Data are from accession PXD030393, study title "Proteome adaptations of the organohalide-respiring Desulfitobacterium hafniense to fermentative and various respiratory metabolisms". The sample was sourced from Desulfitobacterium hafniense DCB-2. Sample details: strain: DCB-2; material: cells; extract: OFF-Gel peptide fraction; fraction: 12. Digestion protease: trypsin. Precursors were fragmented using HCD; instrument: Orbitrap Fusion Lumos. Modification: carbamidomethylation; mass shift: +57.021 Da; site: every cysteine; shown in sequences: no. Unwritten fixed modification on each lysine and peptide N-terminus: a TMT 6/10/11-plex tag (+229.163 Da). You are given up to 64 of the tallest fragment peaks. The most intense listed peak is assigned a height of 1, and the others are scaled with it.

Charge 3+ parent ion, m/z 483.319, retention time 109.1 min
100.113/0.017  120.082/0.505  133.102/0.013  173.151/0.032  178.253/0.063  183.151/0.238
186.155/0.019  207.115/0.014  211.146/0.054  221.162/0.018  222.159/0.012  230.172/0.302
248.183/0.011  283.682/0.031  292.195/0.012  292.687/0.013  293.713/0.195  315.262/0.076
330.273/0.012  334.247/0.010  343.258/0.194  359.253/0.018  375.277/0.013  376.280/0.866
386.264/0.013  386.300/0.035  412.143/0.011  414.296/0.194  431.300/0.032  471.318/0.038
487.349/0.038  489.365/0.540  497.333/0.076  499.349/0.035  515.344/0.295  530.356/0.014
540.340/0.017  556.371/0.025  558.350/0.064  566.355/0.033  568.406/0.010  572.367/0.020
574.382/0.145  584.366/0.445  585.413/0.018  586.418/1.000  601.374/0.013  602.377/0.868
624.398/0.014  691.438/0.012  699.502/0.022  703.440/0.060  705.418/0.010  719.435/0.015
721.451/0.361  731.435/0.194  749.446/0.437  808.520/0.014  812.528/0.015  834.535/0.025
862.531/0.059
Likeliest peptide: LATSFLPIK
Chance of being right: 99%
Protein match: Methyltransferase type 11 domain-containing protein (Dhaf_0890, B8FX67)
Protein's organism: Desulfitobacterium hafniense
Ions assigned:
376.280 y1
489.365 y2
586.418 y3
293.713 y3++
699.502 y4
343.258 b1
414.296 b2
515.344 b3
602.377 b4
749.446 b5
862.531 b6
359.253 y1-NH3
568.406 y3-H2O
497.333 b3-H2O
584.366 b4-H2O
731.435 b5-H2O
315.262 a1
386.300 a2
487.349 a3
574.382 a4
721.451 a5
834.535 a6
183.151 LP-CO internal
211.146 LP internal
120.082 imm F
230.172 tag ion